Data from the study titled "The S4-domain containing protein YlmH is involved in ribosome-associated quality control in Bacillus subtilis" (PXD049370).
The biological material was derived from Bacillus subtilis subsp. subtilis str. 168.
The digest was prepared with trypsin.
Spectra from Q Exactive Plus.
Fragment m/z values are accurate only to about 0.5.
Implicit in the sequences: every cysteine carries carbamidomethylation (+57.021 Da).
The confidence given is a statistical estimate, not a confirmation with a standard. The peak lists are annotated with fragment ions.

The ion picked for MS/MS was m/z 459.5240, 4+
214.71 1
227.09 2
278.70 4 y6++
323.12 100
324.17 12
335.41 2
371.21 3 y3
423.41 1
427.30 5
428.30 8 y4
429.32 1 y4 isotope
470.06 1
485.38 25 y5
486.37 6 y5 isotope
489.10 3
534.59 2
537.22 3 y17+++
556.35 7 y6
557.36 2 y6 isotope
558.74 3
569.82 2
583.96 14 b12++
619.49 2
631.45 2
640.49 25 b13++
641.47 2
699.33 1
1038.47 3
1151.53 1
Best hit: ILLKPASEGTGVIAGGPVR
Confidence in the match: 0.90
Also possible: none in contention
PTMs: none
Calculated monoisotopic mass: 1834.0676 Da
Cleavages seen: 6 of 18
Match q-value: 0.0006
Organism: Bacillus subtilis
Observed mass: 1834.067 Da
Peptide ends: one end was not made by the enzyme
Stretches of unproven order: L3-V12, P17-R19